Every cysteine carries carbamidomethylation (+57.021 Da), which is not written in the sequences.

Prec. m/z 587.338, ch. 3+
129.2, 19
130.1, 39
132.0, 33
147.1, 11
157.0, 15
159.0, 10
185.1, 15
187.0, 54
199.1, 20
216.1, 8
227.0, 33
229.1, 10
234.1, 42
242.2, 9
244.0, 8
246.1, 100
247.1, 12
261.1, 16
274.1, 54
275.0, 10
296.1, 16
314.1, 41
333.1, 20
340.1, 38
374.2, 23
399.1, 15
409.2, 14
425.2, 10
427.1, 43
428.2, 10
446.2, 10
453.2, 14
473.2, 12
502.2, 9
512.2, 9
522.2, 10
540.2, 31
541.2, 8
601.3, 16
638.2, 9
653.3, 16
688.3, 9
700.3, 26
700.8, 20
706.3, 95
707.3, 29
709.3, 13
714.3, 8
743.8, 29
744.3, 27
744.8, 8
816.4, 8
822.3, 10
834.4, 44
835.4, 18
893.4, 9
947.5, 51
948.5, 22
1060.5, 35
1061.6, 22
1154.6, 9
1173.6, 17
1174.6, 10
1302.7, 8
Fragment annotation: 147.1 y1 +K, 234.1 y2 +S, 333.1 y3 +V, 446.2 y4 +I, 706.3 y6 +PY, 834.4 y7 +K, 947.5 y8 +L, 1060.5 y9 +I, 1173.6 y10 +L, 1302.7 y11 +E, 700.8 y12^2 +P, 743.8 y13^2 +S, 274.1 b2 +SW, 700.3 b6, 714.3 b12^2, 216.1 y2-H2O, 688.3 y6-H2O, 816.4 y7-H2O, 246.1 a2, 159.0 W immonium, 707.3 y6 13C, 835.4 y7 13C, 948.5 y8 13C, 1061.6 y9 13C, 1174.6 y10 13C
Peptide call: SWSPELILKPYIVSK
Posterior probability: 99%
Competing matches: n/a
Chemical formula: C85H134N18O22
Calculated monoisotopic mass: 1758.9920 Da
Matched intensity: 50%
Bond coverage: 12 of 14
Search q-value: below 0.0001
Protein: ORF2 (Tery_4141, Q9KJL5)
Precursor neutral mass: 1758.992 Da
Order not shown by the fragments: S1-W2, P10-Y11

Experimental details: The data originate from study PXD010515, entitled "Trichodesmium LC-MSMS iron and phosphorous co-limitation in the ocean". Taxon: Trichodesmium erythraeum IMS101. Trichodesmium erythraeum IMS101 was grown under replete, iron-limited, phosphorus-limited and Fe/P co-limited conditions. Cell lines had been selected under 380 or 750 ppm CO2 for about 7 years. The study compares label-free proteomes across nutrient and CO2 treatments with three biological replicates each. The digesting enzyme was trypsin. The peptides were measured on Orbitrap Fusion. Low-resolution MS/MS; allow 0.5 m/z on fragment masses.